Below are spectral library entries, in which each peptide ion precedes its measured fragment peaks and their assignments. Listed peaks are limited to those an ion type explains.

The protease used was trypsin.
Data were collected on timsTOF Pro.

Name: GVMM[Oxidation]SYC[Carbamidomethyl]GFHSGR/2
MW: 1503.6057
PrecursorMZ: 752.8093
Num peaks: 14
319.169 175 y3
410.678 99 y7++
456.231 299 y4
492.209 73 y8++
535.723 135 y9++
603.304 116 y5
609.241 374 y10++
660.320 321 y6
803.321 90 y7-NH3
820.349 322 y7
983.414 444 y8
1070.445 999 y9
1348.529 305 y11
1504.614 486 precursor
Match confidence: very likely, 95%

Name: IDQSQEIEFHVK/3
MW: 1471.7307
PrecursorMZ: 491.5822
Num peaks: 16
246.179 128 y2
257.140 101 y4-NH3++
321.176 116 y5-H2O++
383.237 233 y3
384.203 114 internal FHV
396.164 185 internal EFH-H2O
414.174 582 internal EFH
444.205 200 b4
530.307 396 y4
641.337 244 y5-H2O
659.354 999 y5
701.316 77 b6
772.434 492 y6
884.453 81 y7-NH3
1029.548 155 y8
1116.565 205 y9
Match confidence: near certain, 99%

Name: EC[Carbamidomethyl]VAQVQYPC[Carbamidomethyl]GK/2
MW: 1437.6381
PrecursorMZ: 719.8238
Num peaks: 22
272.069 150 b2-H2O
290.079 181 b2
331.142 46 internal C[Carbamidomethyl]VA
364.162 197 y3
371.137 278 b3-H2O
389.146 52 b3
442.170 146 b4-H2O
459.203 118 internal C[Carbamidomethyl]VAQ
460.189 112 b4
461.216 887 y4
570.229 107 b5-H2O
624.280 999 y5
669.296 199 b6-H2O
687.312 48 b6
735.311 282 y6-NH3
752.337 515 y6
851.403 646 y7
962.438 60 y8-NH3
979.466 518 y8
1033.469 155 y9-NH3
1050.499 708 y9
1149.568 471 y10
Match confidence: near certain, 99%